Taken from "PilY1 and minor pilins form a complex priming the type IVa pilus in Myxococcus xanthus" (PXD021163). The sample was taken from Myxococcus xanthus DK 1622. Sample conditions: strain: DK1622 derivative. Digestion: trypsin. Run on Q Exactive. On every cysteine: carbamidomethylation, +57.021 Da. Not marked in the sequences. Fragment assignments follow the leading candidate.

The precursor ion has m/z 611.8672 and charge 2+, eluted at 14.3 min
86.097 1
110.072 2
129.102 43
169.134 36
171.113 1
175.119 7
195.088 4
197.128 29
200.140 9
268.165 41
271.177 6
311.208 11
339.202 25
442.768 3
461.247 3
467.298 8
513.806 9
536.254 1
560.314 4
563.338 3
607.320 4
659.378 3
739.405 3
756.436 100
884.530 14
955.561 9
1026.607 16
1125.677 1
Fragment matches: 175.119 y1; 461.247 y4; 560.314 y5; 659.378 y6; 756.436 y7; 884.530 y8; 442.768 y8(2+); 955.561 y9; 1026.607 y10; 513.806 y10(2+); 1125.677 y11; 563.338 y11(2+); 197.128 b2; 268.165 b3; 339.202 b4; 467.298 b5; 739.405 y7-NH3; 169.134 a2; 311.208 a4; 171.113 internal VA; 200.140 internal AK; 271.177 internal AAK
Possible identities:
  PVAAKPVVSQAR - 99%
Mods: none
Intensity explained: 86%
Backbone bonds with an ion: 9 of 11
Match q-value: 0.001
From protein: Vegetative protein (MXAN_7355, Q1CVW0)
Residues: 89-100
Species: Myxococcus xanthus
Neutral mass: 1221.720 Da